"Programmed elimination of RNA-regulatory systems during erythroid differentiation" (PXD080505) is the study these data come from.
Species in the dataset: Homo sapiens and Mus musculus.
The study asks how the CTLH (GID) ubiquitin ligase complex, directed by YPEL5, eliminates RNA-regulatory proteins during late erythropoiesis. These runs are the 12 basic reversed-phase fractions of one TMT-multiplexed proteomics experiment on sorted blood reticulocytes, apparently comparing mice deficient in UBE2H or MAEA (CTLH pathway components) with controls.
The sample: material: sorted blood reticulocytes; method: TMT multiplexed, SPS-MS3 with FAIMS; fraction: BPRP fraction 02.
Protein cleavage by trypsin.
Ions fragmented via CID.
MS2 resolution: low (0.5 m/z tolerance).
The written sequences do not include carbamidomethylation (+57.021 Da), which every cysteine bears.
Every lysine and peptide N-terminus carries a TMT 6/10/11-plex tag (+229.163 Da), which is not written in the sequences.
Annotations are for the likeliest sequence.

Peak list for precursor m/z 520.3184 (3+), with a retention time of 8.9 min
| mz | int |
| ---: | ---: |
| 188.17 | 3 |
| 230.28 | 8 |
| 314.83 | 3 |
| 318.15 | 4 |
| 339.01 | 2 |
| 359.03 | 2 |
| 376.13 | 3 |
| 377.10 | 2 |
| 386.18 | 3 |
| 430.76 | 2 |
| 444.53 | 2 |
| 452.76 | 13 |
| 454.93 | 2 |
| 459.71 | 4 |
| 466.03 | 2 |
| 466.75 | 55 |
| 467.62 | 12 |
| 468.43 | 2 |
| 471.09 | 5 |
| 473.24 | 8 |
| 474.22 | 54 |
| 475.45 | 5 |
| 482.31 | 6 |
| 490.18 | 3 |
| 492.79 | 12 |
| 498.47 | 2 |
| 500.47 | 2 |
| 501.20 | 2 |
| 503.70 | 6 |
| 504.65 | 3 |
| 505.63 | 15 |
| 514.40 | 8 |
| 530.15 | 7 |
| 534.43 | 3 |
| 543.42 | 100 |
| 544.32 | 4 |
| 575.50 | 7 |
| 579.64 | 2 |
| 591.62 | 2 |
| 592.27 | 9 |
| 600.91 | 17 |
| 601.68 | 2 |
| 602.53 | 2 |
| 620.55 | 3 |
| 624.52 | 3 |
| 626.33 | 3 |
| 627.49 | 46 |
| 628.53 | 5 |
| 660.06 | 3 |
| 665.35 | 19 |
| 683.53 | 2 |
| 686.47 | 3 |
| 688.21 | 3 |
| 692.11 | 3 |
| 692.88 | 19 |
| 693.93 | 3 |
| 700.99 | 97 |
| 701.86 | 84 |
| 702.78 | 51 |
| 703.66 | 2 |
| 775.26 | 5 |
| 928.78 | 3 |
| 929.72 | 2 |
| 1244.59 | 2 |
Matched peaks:
376.13: y1
466.75: b4^2+
473.24: y2
474.22: b2
492.79: y5^2+
514.40: prec-H2O^3+
543.42: y6^2+
600.91: y7^2+
627.49: y4
628.53: y4 iso1
Assignment: EDTKPGPK (confidence 0.99)
Mods: only the fixed ones
Chemical formula: C61[13C]12H122N13[15N]3O20
Precursor error: -0.1 ppm
Share of listed intensity explained: 40%
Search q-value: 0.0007
Protein: Protein PRRC2C (Prrc2c, Q3TLH4)
Location: 1603-1610
Precursor neutral mass: 1557.933 Da